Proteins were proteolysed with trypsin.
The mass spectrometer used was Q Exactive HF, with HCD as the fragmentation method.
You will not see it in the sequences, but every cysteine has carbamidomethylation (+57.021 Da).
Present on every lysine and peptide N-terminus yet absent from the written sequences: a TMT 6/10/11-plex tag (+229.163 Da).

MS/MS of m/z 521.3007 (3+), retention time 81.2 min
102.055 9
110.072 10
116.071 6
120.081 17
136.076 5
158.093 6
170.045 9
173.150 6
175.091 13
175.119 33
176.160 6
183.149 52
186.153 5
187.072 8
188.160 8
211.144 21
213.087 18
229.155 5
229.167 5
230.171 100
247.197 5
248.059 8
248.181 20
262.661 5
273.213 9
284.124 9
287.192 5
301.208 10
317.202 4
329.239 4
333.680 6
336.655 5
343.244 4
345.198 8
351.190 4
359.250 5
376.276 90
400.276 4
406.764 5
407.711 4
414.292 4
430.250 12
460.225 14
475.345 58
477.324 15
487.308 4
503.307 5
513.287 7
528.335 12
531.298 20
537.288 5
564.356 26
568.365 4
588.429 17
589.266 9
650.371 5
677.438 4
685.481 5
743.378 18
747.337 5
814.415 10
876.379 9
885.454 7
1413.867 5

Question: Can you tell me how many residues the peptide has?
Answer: 11 residues in total.

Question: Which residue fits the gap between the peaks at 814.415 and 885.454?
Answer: Delta = 71.039; match: alanine (A) (residue mass 71.037).

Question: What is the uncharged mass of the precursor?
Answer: Evaluating 3 × (m/z − 1.00728) gives 1560.880 Da.

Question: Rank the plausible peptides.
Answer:
1. AETPDAALSTK - 0.99

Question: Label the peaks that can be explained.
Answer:
ion	m/z
imm(E)	102.055
intact tag	230.171
a1	273.213
internal PDA	284.124
b1	301.208
y1-NH3	359.250
y1	376.276
b2	430.250
y2	477.324
a3	503.307
b3-H2O	513.287
b3	531.298
y3	564.356
y4	677.438
b5	743.378
b6	814.415
b7	885.454
Probably co-isolated: DDETGEPLVK, charge 3, m/z 520.96; its peaks: b2 460.225, y2 475.345, y3 588.429, b3 589.266, y4 685.481, b5 747.337, b6 876.379